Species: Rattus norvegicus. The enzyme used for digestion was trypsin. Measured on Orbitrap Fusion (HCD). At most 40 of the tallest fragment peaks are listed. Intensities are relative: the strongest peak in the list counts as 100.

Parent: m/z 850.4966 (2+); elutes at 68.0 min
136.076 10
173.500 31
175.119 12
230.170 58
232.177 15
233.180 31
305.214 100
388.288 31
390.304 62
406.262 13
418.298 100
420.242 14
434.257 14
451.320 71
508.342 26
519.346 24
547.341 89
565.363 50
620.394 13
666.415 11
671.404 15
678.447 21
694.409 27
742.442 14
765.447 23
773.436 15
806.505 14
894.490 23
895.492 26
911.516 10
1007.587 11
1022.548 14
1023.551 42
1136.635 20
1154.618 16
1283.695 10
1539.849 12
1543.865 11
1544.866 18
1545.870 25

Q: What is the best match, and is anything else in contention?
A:
1) [TMTpro]-IEFAEQINK[TMTpro] | 0.99

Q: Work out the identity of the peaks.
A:
ion	m/z
y1 +K[TMTpro]	451.320
y2 +N	565.363
y3 +I	678.447
y4 +Q	806.505
b1 +[TMTpro]-I	418.298
b2 +E	547.341
b3 +F	694.409
b4 +A	765.447
b5 +E	894.490
b6 +Q	1022.548
y7-NH3	1136.635
a1	390.304
a2	519.346
a3	666.415
cleaved tag	305.214
b5 isotope	895.492

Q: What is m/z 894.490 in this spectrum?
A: For m/z 894.490, the assignment is b5: the first 5 residues (IEFAE), charge 1+.

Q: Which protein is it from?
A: Pinin (Pnn, D3ZAY8), residues 272 to 280.

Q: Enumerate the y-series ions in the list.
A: y1, y2, y3 and y4.

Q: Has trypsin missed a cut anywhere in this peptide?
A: Zero missed sites.